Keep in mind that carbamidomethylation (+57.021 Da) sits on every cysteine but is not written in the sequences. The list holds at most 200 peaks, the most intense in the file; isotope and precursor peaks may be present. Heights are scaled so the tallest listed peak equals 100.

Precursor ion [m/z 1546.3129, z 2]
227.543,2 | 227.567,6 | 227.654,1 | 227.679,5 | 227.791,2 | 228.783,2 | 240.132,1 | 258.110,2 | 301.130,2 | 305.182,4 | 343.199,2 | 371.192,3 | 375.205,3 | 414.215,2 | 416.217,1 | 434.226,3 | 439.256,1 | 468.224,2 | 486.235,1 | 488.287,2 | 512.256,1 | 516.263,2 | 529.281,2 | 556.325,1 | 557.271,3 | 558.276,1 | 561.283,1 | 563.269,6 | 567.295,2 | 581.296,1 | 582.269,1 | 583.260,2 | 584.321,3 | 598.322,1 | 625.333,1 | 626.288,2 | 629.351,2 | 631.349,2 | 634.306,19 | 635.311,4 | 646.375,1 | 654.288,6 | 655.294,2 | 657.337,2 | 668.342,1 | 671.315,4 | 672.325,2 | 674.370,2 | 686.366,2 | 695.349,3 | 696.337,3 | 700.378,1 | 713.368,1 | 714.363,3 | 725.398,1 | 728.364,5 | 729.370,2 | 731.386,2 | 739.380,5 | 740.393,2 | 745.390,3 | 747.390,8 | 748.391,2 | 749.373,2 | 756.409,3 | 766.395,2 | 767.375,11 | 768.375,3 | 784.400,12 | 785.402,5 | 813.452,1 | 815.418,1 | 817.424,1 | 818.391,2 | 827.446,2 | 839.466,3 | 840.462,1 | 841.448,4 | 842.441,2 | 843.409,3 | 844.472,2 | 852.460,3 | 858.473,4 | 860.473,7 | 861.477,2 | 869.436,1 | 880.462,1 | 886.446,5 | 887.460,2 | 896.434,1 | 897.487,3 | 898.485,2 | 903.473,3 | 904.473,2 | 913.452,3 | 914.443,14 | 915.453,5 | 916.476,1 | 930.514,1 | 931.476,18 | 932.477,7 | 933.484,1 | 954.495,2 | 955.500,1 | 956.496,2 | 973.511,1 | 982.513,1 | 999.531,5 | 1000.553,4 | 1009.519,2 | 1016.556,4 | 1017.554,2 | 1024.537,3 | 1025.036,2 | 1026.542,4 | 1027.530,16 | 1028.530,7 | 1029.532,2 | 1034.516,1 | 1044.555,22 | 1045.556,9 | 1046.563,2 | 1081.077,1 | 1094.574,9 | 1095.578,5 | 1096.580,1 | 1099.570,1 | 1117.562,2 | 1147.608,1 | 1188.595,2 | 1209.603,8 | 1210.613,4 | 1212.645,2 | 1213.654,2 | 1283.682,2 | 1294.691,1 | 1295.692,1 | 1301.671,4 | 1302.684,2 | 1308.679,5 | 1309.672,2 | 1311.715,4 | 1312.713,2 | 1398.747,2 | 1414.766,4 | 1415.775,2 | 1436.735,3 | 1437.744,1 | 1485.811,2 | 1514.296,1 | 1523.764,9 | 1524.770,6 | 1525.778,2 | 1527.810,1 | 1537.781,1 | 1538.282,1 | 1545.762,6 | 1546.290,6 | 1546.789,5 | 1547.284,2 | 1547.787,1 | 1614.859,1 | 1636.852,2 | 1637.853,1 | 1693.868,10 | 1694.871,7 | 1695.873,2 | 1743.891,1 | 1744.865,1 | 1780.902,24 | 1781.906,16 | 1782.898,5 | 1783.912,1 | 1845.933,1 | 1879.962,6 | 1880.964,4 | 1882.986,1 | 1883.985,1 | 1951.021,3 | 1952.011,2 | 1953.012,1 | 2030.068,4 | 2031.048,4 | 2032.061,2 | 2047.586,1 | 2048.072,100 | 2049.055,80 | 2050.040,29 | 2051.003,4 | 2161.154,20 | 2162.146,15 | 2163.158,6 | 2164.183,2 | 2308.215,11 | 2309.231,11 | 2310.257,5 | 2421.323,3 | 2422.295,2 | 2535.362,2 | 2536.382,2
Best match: AEGLWNLFLPAVSGLSQVDYALIAEETGK
Match probability: 90%
Could also be: none
Mods: none | Precursor mass error: +6.4 ppm | Intensity explained: 65% | From protein: Acyl-CoA dehydrogenase family member 11 (Acad11, Q80XL6) | Position in protein: 429-457 | Observed mass: 3090.611 Da | Residues the ladder does not order: A1-G3, Y20-A21, T27-K29
Explained peaks:
b3	258.110
WN internal	301.130
y3	305.182
a4	343.199
b4	371.192
NLF internal	375.205
LWN internal	414.215
y4-H2O	416.217
y4	434.226
EGLW internal	486.235
NLFL internal	488.287
a5	529.281
b5	557.271
b5 M+1	558.276
WNLF internal	561.283
y5	563.269
y6	634.306
y6 M+1	635.311
b6-NH3	654.288
b6-NH3 M+1	655.294
b6	671.315
b6 M+1	672.325
y7	747.390
y7 M+1	748.391
a7	756.409
b7-H2O	766.395
b7-NH3	767.375
b7-NH3 M+1	768.375
b7	784.400
b7 M+1	785.402
y8	860.473
y8 M+1	861.477
a8	903.473
a8 M+1	904.473
b8-H2O	913.452
b8-NH3	914.443
b8-NH3 M+1	915.453
b8	931.476
b8 M+1	932.477
b8 M+2	933.484
a9	1016.556
a9 M+1	1017.554
y20++	1024.537
y20++ M+1	1025.036
b9-H2O	1026.542
b9-NH3	1027.530
b9-NH3 M+1	1028.530
b9-NH3 M+2	1029.532
b9	1044.555
b9 M+1	1045.556
b9 M+2	1046.563
y21++	1081.077
y10	1094.574
y10 M+1	1095.578
y10 M+2	1096.580
y11	1209.603
y11 M+1	1210.613
b11	1212.645
b11 M+1	1213.654
b12-NH3	1294.691
b12-NH3 M+1	1295.692
y12	1308.679
y12 M+1	1309.672
b12	1311.715
b12 M+1	1312.713
b13	1398.747
y13	1436.735
y13 M+1	1437.744
y14	1523.764
y14 M+1	1524.770
y14 M+2	1525.778
parent-NH3++	1537.781
parent-NH3++ M+1	1538.282
y15	1636.852
y15 M+1	1637.853
y16	1693.868
y16 M+1	1694.871
y16 M+2	1695.873
y17	1780.902
y17 M+1	1781.906
y17 M+2	1782.898
y17 M+3	1783.912
y18	1879.962
y18 M+1	1880.964
b18	1882.986
b18 M+1	1883.985
y19	1951.021
y19 M+1	1952.011
y19 M+2	1953.012
y20-H2O	2030.068
y20	2048.072
y21	2161.154
y21 M+1	2162.146
y21 M+2	2163.158
y22	2308.215
y22 M+1	2309.231
y23	2421.323
y24	2535.362
y24 M+1	2536.382

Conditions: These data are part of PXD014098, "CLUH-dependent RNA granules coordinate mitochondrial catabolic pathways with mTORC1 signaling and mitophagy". Sampled organism(s): Mus musculus. Sample details: material: primary hepatocytes; genotype: liver-specific Cluh knockout. Proteins were proteolysed with trypsin. Fragmentation: HCD; instrument: Q Exactive.